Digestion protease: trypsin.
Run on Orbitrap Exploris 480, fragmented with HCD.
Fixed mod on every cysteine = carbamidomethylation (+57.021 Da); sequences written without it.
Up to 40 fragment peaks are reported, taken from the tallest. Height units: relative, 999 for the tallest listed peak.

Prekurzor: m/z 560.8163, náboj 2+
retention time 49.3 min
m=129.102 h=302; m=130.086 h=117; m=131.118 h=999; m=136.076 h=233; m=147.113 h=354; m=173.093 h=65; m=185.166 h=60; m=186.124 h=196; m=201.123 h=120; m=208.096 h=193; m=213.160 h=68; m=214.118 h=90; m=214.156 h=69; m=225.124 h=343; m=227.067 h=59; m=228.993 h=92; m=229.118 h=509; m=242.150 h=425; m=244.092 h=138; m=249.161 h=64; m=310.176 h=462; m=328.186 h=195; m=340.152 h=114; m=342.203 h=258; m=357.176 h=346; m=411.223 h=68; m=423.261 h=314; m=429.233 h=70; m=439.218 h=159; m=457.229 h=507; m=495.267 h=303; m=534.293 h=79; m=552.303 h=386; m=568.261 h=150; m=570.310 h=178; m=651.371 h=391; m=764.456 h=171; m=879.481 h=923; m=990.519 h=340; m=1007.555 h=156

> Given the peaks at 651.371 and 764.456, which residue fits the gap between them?
Spacing 113.085 -> leucine or isoleucine (L/I), residue mass 113.084.

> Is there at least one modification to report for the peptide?
No, there is none to report.

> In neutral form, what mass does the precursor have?
Multiplying (m/z − 1.00728) by 2 gives a neutral mass of 1119.618 Da.

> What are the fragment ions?
y1+ +K (147.113), y2+ +Y (310.176), y3+ +L (423.261), y4+ +E (552.303), y5+ +V (651.371), y6+ +I (764.456), y7+ +D (879.481), b2+ +LQ (242.150), b3+ +D (357.176), y1-H2O+ (129.102), y1-NH3+ (130.086), y4-H2O+ (534.293), y8-NH3+ (990.519), y8-H2O++ (495.267), b2-NH3+ (225.124), b3-NH3+ (340.152), a2+ (214.156), int. IV-CO (185.166), int. DI-CO (201.123), int. IV (213.160), int. DI (229.118), int. QD (244.092), int. DIV (328.186), int. IVE (342.203), int. DIVE (457.229), imm Y (136.076)

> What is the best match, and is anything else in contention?
LQDIVELYK (very high)

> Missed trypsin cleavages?
None were missed.

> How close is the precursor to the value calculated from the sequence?
Calc. m/z 560.8161, error +0.4 ppm.

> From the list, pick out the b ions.
b2 and b3.